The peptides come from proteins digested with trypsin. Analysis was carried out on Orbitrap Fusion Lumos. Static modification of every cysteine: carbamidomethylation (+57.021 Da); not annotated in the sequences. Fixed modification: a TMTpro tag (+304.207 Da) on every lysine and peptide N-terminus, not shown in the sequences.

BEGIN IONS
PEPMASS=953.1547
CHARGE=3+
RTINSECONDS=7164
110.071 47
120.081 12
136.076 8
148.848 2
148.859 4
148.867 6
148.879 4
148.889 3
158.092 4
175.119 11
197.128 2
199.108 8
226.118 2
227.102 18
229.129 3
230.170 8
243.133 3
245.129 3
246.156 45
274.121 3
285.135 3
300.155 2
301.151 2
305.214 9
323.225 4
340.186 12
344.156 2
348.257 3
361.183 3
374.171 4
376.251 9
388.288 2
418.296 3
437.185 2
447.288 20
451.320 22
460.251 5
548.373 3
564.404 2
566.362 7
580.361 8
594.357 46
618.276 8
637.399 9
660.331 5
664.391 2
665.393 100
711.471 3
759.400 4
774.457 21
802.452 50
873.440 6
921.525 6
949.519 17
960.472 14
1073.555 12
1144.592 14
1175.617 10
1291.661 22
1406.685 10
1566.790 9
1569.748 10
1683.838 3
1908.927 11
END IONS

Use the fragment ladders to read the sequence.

Precursor at m/z 953.1547 and 3+, hence neutral mass 2856.442 Da.

y-ion ladder, read starting at the C-terminus, from H2O plus a proton (19.018):
y1 175.119: +156.101 = R
y2 246.156: +71.037 = A
y3 361.183: +115.027 = D
y4 460.251: +99.068 = V
y6 660.331: +200.080 = a gap consistent with A + E
y7 759.400: +99.069 = V
y8 873.440: +114.040 = N
y9 960.472: +87.032 = S
y10 1073.555: +113.083 = L/I
y11 1144.592: +71.037 = A
y12 1291.661: +147.069 = F
y13 1406.685: +115.024 = D
y14 1569.748: +163.063 = Y
y ion 1908.927: +339.179 = a stretch of undetermined residues
Mass difference, last y ion to MH+: 948.52 = a stretch of undetermined residues

b series, read from the N-terminus, beginning at a proton (1.007):
b1 376.251: +375.244 = A with the terminal +304.21
b2 447.288: +71.037 = A
b3 594.357: +147.069 = F
b4 665.393: +71.036 = A
b5 802.452: +137.059 = H
b6 949.519: +147.067 = F
b8 1175.617: +226.098 = a gap consistent with E + P
b ion 1566.790: +391.173 = a stretch of undetermined residues

Between the cleavages of b 1175.617 and y 1569.748, by the precursor mass: 113.09 = L/I

Together the steps give AAFAHF<226.098>LYDFALSNV<200.080>VDAR, with each open stretch written as its mass. Any L could be I.

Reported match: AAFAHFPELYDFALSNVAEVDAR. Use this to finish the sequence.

Gap 226.098 -> PE (226.095)
Gap 200.080 -> AE (200.080)
The whole peptide comes to 2856.441 Da, against 2856.442 measured.

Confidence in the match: 99%
Fragment ions: 110.071: imm. H | 120.081: imm. F | 136.076: imm. Y | 158.092: y1-NH3 | 175.119: y1 | 199.108: internal-PE-CO | 227.102: internal-PE | 229.129: y2-NH3 | 243.133: internal-EL | 245.129: internal-FP | 246.156: y2 | 285.135: internal-HF | 300.155: internal-VAE | 301.151: internal-SNV | 305.214: cleaved tag | 340.186: internal-PEL | 344.156: y3-NH3 | 348.257: a1 | 361.183: y3 | 374.171: internal-FPE | 376.251: b1 | 447.288: b2 | 460.251: y4 | 566.362: a3 | 594.357: b3 | 618.276: internal-PELYD | 637.399: a4 | 660.331: y6 | 665.393: b4 | 759.400: y7 | 774.457: a5 | 802.452: b5 | 873.440: y8 | 921.525: a6 | 949.519: b6 | 960.472: y9 | 1073.555: y10 | 1144.592: y11 | 1175.617: b8 | 1291.661: y12 | 1406.685: y13 | 1566.790: b11 | 1569.748: y14 | 1908.927: y17